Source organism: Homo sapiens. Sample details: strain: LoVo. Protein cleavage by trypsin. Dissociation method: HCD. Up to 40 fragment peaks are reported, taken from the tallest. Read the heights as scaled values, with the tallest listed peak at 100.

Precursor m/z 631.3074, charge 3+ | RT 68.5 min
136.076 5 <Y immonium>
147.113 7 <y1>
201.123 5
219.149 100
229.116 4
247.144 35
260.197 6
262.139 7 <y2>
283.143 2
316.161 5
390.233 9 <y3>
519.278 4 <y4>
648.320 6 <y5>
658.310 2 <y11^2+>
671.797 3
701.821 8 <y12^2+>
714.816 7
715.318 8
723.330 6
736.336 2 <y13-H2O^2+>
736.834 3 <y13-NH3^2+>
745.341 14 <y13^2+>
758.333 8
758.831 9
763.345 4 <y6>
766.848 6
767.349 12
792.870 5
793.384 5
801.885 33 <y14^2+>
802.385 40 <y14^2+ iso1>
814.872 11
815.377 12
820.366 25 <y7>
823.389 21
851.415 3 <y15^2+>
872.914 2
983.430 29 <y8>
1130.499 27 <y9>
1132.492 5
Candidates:
#1 [+43.0058]-FVLSSGKFYGDEEKDK | secure, 99%
PTMs: carbamylation on the N-terminus; Calculated monoisotopic mass: 1890.9000 Da; Mass error: +0.2 ppm; Matched intensity: 45%; Bond coverage: 14 of 15; Protein match: Calreticulin (CALR, P27797); Precursor neutral mass: 1890.900 Da